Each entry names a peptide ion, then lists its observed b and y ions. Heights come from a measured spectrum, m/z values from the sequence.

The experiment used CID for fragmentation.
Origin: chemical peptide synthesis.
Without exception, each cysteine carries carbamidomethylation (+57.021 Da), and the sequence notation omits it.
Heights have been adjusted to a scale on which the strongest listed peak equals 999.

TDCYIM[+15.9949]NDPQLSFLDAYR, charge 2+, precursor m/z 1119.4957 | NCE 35
• 338.182 → 30 y2;
• 377.113 → 20 b3;
• 409.219 → 90 y3;
• 524.246 → 160 y4;
• 540.176 → 40 b4;
• 556.790 → 20 y9^2;
• 637.330 → 160 y5;
• 653.260 → 100 b5;
• 719.852 → 50 y12^2;
• 784.399 → 270 y6;
• 800.295 → 70 b6;
• 849.911 → 20 y14^2;
• 871.431 → 490 y7;
• 914.338 → 50 b7;
• 931.443 → 50 y15^2;
• 984.515 → 210 y8;
• 1011.458 → 200 y16^2;
• 1029.365 → 509 b8;
• 1209.626 → 999 y10;
• 1254.477 → 70 b10;
• 1324.653 → 200 y11;
• 1367.561 → 200 b11;
• 1438.696 → 290 y12;
• 1454.593 → 90 b12;
• 1585.732 → 330 y13;
• 1601.661 → 50 b13;
• 1698.816 → 90 y14;
• 1714.745 → 80 b14;
• 1829.772 → 60 b15;
• 1861.879 → 20 y15;
• 1900.809 → 40 b16

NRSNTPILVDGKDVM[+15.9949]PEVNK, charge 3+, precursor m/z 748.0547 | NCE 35
• 261.156 → 107 y2;
• 360.224 → 107 y3;
• 367.181 → 71 y6^2;
• 416.715 → 36 y7^2;
• 448.751 → 36 b8^2;
• 472.226 → 36 b4;
• 489.267 → 71 y4;
• 498.285 → 71 b9^2;
• 538.276 → 71 y9^2;
• 555.799 → 36 b10^2;
• 566.787 → 464 y10^2;
• 573.274 → 36 b5;
• 584.309 → 107 b11^2;
• 586.320 → 428 y5;
• 624.300 → 107 y11^2;
• 648.357 → 107 b12^2;
• 670.327 → 392 b6;
• 673.835 → 178 y12^2;
• 705.870 → 392 b13^2;
• 730.377 → 999 y13^2;
• 733.355 → 464 y6;
• 755.405 → 36 b14^2;
• 783.411 → 71 b7;
• 828.922 → 321 b15^2;
• 832.423 → 178 y7;
• 877.449 → 36 b16^2;
• 896.495 → 357 b8;
• 941.970 → 250 b17^2;
• 942.990 → 107 y17^2;
• 947.450 → 285 y8;
• 991.504 → 321 b18^2;
• 995.563 → 357 b9;
• 1048.526 → 285 b19^2;
• 1064.557 → 36 y19^2;
• 1075.545 → 36 y9;
• 1110.590 → 535 b10;
• 1132.567 → 71 y10;
• 1167.612 → 107 b11;
• 1247.594 → 107 y11;
• 1295.707 → 71 b12

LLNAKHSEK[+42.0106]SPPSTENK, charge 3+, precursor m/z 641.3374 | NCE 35
• 227.175 → 110 b2;
• 246.127 → 20 y4^2;
• 261.156 → 80 y2;
• 289.643 → 10 y5^2;
• 338.169 → 20 y6^2;
• 339.208 → 30 b6^2;
• 341.218 → 90 b3;
• 382.724 → 30 b7^2;
• 386.695 → 300 y7^2;
• 390.198 → 30 y3;
• 412.255 → 50 b4;
• 430.211 → 70 y8^2;
• 447.246 → 60 b8^2;
• 491.246 → 40 y4;
• 515.264 → 120 y9^2;
• 532.298 → 220 b9^2;
• 540.350 → 70 b5;
• 575.814 → 410 b10^2;
• 578.278 → 110 y5;
• 579.786 → 80 y10^2;
• 623.302 → 779 y11^2;
• 624.341 → 819 b11^2;
• 672.867 → 20 b12^2;
• 675.331 → 190 y6;
• 677.409 → 30 b6;
• 691.831 → 70 y12^2;
• 716.383 → 50 b13^2;
• 755.878 → 100 y13^2;
• 764.441 → 40 b7;
• 766.907 → 60 b14^2;
• 772.384 → 599 y7;
• 791.397 → 120 y14^2;
• 831.428 → 150 b15^2;
• 848.418 → 999 y15^2;
• 859.416 → 250 y8;
• 888.450 → 180 b16^2;
• 893.484 → 70 b8;
• 904.961 → 60 y16^2;
• 1029.521 → 40 y9;
• 1063.589 → 20 b9;
• 1150.621 → 100 b10

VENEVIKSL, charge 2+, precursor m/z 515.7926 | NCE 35
• 219.134 → 269 y2;
• 229.118 → 359 b2;
• 230.660 → 77 y4^2;
• 280.194 → 51 y5^2;
• 343.161 → 141 b3;
• 344.716 → 166 y6^2;
• 347.229 → 538 y3;
• 401.737 → 307 y7^2;
• 406.729 → 51 b7^2;
• 450.245 → 999 b8^2;
• 460.313 → 743 y4;
• 466.258 → 90 y8^2;
• 472.204 → 397 b4;
• 559.381 → 333 y5;
• 571.272 → 282 b5;
• 684.356 → 423 b6;
• 688.424 → 115 y6;
• 802.467 → 589 y7;
• 812.451 → 320 b7;
• 899.483 → 128 b8;
• 931.509 → 38 y8

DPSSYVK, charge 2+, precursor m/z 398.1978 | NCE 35
• 147.113 → 150 y1;
• 213.087 → 470 b2;
• 246.181 → 80 y2;
• 292.158 → 30 y5^2;
• 300.119 → 120 b3;
• 340.684 → 689 y6^2;
• 387.151 → 30 b4;
• 409.245 → 110 y3;
• 496.277 → 250 y4;
• 550.214 → 20 b5;
• 583.309 → 999 y5;
• 649.283 → 200 b6;
• 680.361 → 30 y6

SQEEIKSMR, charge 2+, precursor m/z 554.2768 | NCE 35
• 175.119 → 70 y1;
• 216.098 → 279 b2;
• 261.147 → 23 y4^2;
• 306.159 → 70 y2;
• 317.689 → 23 y5^2;
• 345.140 → 139 b3;
• 393.191 → 534 y3;
• 446.731 → 395 y7^2;
• 467.221 → 46 b8^2;
• 474.183 → 279 b4;
• 510.761 → 186 y8^2;
• 521.286 → 999 y4;
• 587.267 → 139 b5;
• 634.370 → 488 y5;
• 715.362 → 46 b6;
• 763.413 → 581 y6;
• 802.394 → 46 b7;
• 892.456 → 906 y7;
• 933.435 → 70 b8

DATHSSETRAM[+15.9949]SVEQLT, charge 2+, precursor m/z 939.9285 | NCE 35
• 425.178 → 20 b4;
• 490.251 → 20 y4;
• 512.210 → 30 b5;
• 602.257 → 10 b11^2;
• 645.773 → 30 b12^2;
• 676.351 → 10 y6;
• 695.307 → 50 b13^2;
• 728.285 → 70 b7;
• 759.828 → 150 b14^2;
• 796.373 → 70 y14^2;
• 823.387 → 50 y7;
• 823.857 → 799 b15^2;
• 829.332 → 20 b8;
• 846.896 → 40 y15^2;
• 880.399 → 999 b16^2;
• 882.415 → 190 y16^2;
• 894.424 → 20 y8;
• 985.433 → 50 b9;
• 1050.525 → 20 y9;
• 1056.470 → 40 b10;
• 1151.573 → 60 y10;
• 1203.506 → 100 b11;
• 1280.615 → 20 y11;
• 1290.538 → 20 b12;
• 1367.647 → 50 y12;
• 1389.606 → 150 b13;
• 1454.679 → 70 y13;
• 1518.649 → 70 b14

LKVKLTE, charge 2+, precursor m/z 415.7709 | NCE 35
• 148.060 → 60 y1;
• 242.186 → 200 b2;
• 249.108 → 60 y2;
• 341.255 → 80 b3;
• 342.244 → 70 b6^2;
• 359.229 → 230 y6^2;
• 362.192 → 30 y3;
• 469.350 → 60 b4;
• 490.287 → 110 y4;
• 582.434 → 40 b5;
• 589.356 → 999 y5;
• 683.481 → 100 b6;
• 717.451 → 70 y6

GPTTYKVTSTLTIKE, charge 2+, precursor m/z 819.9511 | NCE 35
• 276.155 → 310 y2;
• 357.177 → 40 b4;
• 374.205 → 20 b7^2;
• 389.239 → 120 y3;
• 468.245 → 70 b9^2;
• 490.287 → 210 y4;
• 518.769 → 30 b10^2;
• 520.240 → 90 b5;
• 560.335 → 50 y10^2;
• 575.311 → 40 b11^2;
• 603.371 → 140 y5;
• 625.835 → 60 b12^2;
• 641.866 → 50 y11^2;
• 648.335 → 140 b6;
• 682.377 → 80 b13^2;
• 692.390 → 140 y12^2;
• 704.419 → 120 y6;
• 742.914 → 110 y13^2;
• 746.424 → 200 b14^2;
• 747.404 → 440 b7;
• 791.451 → 320 y7;
• 848.451 → 300 b8;
• 892.499 → 519 y8;
• 935.483 → 120 b9;
• 991.567 → 569 y9;
• 1036.531 → 160 b10;
• 1119.662 → 519 y10;
• 1149.615 → 390 b11;
• 1250.663 → 460 b12;
• 1282.725 → 180 y11;
• 1363.747 → 999 b13;
• 1383.773 → 90 y12;
• 1484.821 → 40 y13

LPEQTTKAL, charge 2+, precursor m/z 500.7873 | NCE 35
• 203.139 → 80 y2;
• 211.144 → 50 b2;
• 331.234 → 50 y3;
• 340.187 → 40 b3;
• 395.719 → 20 y7^2;
• 399.721 → 30 b7^2;
• 432.282 → 40 y4;
• 435.240 → 280 b8^2;
• 444.245 → 999 y8^2;
• 468.245 → 70 b4;
• 533.329 → 80 y5;
• 569.293 → 40 b5;
• 661.388 → 60 y6;
• 670.341 → 40 b6;
• 790.430 → 120 y7;
• 798.436 → 170 b7;
• 869.473 → 50 b8;
• 887.483 → 60 y8

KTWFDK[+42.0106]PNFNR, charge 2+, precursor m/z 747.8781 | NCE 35
• 230.150 → 20 b2;
• 289.162 → 30 y2;
• 416.229 → 20 b3;
• 436.230 → 20 y3;
• 530.267 → 10 b8^2;
• 540.267 → 40 y8^2;
• 550.273 → 40 y4;
• 563.298 → 50 b4;
• 633.307 → 80 y9^2;
• 647.326 → 629 y5;
• 660.822 → 90 b10^2;
• 678.325 → 589 b5;
• 683.831 → 170 y10^2;
• 817.432 → 999 y6;
• 848.430 → 200 b6;
• 932.458 → 320 y7;
• 1059.526 → 30 b8;
• 1079.527 → 320 y8;
• 1206.594 → 30 b9;
• 1265.606 → 330 y9;
• 1320.637 → 50 b10;
• 1366.654 → 190 y10

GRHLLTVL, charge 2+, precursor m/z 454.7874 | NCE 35
• 214.130 → 10 b2;
• 231.170 → 90 y2;
• 232.640 → 10 b4^2;
• 289.182 → 20 b5^2;
• 332.218 → 70 y3;
• 339.706 → 200 b6^2;
• 351.189 → 20 b3;
• 389.240 → 999 b7^2;
• 445.302 → 190 y4;
• 464.273 → 70 b4;
• 577.357 → 260 b5;
• 678.405 → 170 b6;
• 695.445 → 10 y6;
• 777.473 → 70 b7